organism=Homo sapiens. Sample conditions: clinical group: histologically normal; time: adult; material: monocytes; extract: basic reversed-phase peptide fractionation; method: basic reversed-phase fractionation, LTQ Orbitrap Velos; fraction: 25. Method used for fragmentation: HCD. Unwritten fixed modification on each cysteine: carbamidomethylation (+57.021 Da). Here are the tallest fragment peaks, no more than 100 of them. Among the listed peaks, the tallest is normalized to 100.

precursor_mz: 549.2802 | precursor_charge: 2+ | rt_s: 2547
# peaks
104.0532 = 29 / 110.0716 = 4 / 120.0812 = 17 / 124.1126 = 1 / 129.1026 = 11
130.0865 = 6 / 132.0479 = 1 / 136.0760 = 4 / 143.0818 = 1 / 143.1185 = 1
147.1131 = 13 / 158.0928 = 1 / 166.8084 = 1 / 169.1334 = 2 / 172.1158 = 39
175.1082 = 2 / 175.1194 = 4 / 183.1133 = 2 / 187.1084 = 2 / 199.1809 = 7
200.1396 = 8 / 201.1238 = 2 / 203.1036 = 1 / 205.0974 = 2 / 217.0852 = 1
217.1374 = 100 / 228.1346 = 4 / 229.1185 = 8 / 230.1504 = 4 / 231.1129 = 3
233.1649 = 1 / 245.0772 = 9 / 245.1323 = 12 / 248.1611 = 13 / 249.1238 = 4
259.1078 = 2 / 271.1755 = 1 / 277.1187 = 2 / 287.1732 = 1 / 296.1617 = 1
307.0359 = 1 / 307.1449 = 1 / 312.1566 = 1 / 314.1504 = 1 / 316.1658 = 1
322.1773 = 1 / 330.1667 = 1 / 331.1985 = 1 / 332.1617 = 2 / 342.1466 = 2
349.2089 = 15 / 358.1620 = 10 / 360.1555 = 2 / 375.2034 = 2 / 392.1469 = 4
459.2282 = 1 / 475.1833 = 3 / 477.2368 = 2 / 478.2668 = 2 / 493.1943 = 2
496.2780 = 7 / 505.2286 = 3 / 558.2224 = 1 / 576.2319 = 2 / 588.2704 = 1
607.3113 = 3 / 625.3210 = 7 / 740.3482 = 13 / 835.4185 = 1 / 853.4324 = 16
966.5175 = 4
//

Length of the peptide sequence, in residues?
Length: 9 residues.

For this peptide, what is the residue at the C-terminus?
Lysine, i.e. K.

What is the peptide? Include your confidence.
MLLDEFTTK - 0.99

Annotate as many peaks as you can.
M immonium = 104.05, F immonium = 120.08, y1-H2O = 129.10, y1-NH3 = 130.09, y1 = 147.11, TT-CO internal = 175.11, LD-CO internal = 201.12, TT internal = 203.10, a2 = 217.14, LD internal = 229.12, y2-H2O = 230.15, FT-H2O internal = 231.11, DE internal = 245.08, b2 = 245.13, y2 = 248.16, FT internal = 249.12, EF-H2O internal = 259.11, EF internal = 277.12, y3-H2O = 331.20, y3 = 349.21, LDE internal = 358.16, DEF internal = 392.15, y4-H2O = 478.27, DEFT internal = 493.19, y4 = 496.28, LDEF internal = 505.23, y5-H2O = 607.31, y5 = 625.32, y6 = 740.35, y7-H2O = 835.42, y7 = 853.43, y8 = 966.52

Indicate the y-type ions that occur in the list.
y1, y2, y3, y4, y5, y6, y7 and y8.

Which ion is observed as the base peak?
That's a2 at m/z 217.1374, in other words the first 2 residues (ML), charge 1+, minus CO.